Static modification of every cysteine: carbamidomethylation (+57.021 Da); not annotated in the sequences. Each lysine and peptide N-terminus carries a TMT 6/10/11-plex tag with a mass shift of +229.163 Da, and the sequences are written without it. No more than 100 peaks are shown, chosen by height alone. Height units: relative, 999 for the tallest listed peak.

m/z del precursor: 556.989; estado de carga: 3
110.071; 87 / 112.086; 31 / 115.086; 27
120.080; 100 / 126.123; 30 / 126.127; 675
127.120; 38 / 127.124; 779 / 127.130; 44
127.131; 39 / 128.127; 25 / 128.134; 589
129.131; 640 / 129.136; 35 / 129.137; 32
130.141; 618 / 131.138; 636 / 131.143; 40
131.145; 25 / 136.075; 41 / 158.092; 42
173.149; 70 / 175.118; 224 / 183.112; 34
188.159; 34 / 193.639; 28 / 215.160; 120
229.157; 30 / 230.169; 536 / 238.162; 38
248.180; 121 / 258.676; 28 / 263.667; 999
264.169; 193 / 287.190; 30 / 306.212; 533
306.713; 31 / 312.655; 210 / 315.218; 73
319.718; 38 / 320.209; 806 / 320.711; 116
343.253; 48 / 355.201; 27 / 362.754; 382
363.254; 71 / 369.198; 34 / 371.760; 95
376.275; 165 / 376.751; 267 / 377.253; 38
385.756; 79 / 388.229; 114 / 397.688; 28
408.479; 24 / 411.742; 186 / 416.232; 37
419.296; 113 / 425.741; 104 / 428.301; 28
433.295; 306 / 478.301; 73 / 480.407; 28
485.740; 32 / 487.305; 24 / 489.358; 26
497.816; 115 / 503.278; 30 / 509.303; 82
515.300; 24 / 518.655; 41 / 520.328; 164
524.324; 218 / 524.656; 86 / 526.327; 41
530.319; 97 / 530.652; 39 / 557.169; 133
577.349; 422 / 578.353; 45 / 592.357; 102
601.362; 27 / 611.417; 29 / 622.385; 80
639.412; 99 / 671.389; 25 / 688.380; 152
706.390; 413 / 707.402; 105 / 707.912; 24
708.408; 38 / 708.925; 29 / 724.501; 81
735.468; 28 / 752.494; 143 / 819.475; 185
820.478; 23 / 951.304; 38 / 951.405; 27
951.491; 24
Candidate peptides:
1. RAS[Phospho]ILIEGSGK, very high
Calculated mass: 1667.9377 Da
Bonds covered: 10 of 10
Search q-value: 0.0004
Protein: Ion transport domain-containing protein (CHLRE_10g444850v5, A0A2K3DAR0)
Protein positions: 2801-2811
Explained peaks:
112.086 → imm R-NH3
126.123 → reporter
126.127 → reporter
127.120 → reporter
127.124 → reporter
127.130 → reporter
127.131 → reporter
128.127 → reporter
128.134 → reporter
129.131 → reporter
129.136 → reporter
129.137 → reporter
130.141 → reporter
131.138 → reporter
131.143 → reporter
131.145 → reporter
193.639 → b1 2+
229.157 → b2 2+
230.169 → tag ion
263.667 → b3-H3PO4 2+
264.169 → b3-H3PO4 2+ isotope
312.655 → b3 2+
320.209 → b4-H3PO4 2+
320.711 → b4-H3PO4 2+ isotope
369.198 → b4 2+
376.275 → y1
376.751 → b5-H3PO4 2+
377.253 → b5-H3PO4 2+ isotope
425.741 → b5 2+
433.295 → y2
497.816 → b7-H3PO4 2+
520.328 → y3
524.324 → prec-H3PO4 3+
524.656 → prec-H3PO4 3+ isotope
526.327 → b3-H3PO4
577.349 → y4
578.353 → y4 isotope
639.412 → b4-H3PO4
688.380 → y5-H2O
706.390 → y5
752.494 → b5-H3PO4
819.475 → y6
820.478 → y6 isotope

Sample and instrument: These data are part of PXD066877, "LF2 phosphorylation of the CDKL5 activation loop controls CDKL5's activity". Material from Chlamydomonas reinhardtii was analysed. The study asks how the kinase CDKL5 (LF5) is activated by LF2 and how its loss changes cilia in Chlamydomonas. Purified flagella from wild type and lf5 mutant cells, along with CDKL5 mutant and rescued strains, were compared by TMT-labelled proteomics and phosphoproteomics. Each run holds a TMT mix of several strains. Experimental condition: method: TMT 6-plex, Q Exactive Plus. The proteins underwent trypsin digestion. Fragmentation mode: HCD.